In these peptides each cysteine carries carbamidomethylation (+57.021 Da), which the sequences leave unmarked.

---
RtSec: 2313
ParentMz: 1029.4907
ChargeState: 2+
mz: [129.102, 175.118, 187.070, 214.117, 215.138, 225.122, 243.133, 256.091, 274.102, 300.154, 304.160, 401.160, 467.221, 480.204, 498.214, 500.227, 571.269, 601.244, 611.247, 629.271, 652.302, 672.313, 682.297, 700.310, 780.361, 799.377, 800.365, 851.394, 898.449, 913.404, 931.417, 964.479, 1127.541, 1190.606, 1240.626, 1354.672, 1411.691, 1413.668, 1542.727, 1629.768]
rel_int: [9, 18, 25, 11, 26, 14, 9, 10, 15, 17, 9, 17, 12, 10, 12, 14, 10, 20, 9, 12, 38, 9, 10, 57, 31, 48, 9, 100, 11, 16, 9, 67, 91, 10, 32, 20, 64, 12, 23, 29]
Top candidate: ELGESMGNLYIAQGQYER
Reliability: 90%
Modifications: none; Chemical formula: C88H136N24O31S; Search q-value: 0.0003; Precursor neutral mass: 2056.967 Da
Labelled peaks:
- y7, 851.394
- y9, 1127.541
- y8, 964.479
- y12, 1411.691
- y5, 652.302
- y10, 1240.626
- y6, 780.361
- y14, 1629.768
- a2, 215.138
- internal GE, 187.070
- y13, 1542.727
- y11, 1354.672
- y1, 175.118
- b3, 300.154
- b9-H2O, 913.404
- internal GES, 274.102
- b2-H2O, 225.122
- y3, 467.221
- b5-H2O, 498.214
- internal GES-H2O, 256.091
- b9, 931.417
- y2, 304.160
- b2, 243.133

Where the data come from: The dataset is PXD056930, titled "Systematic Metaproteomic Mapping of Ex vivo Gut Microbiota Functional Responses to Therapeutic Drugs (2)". Sample details: organism: human gut metagenome; material: feces (ex vivo cultured gut microbiota). Protein digestion was performed with trypsin. Recorded with HCD fragmentation (instrument: Orbitrap Exploris 480).